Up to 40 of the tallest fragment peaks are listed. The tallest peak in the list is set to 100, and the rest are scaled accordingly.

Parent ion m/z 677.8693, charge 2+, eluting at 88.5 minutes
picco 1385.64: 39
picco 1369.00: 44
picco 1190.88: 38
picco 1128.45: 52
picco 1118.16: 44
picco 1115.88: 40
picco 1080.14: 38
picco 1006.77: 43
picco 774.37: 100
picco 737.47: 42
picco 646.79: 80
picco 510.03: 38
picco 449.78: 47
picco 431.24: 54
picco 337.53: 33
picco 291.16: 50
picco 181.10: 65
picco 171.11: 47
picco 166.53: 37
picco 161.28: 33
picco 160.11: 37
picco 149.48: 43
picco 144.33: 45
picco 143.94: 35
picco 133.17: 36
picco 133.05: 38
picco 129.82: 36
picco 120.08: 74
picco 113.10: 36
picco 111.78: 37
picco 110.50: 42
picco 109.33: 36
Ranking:
- LGVPTIDLDAQGR (prob. 0.90)
Mods: none; Calculated monoisotopic mass: 1353.7252 Da; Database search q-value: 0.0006; Protein match: RNA helicase aquarius (AQR, A0A671V0T6); Protein positions: 1130-1142; Taxon: Sparus aurata; Neutral mass: 1353.724 Da; Order not shown by the fragments: L1-G2, V3-I6, D7-D9, A10-R13
Peak annotations:
b2	171.11
y4	431.24
y7	774.37

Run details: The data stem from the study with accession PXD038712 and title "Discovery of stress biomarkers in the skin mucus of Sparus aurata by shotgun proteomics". This one is from Sparus aurata. Sample details: material: skin mucus; treatment: hypoxia. For digestion, trypsin was used. The mass spectrometer used for acquisition was Q Exactive.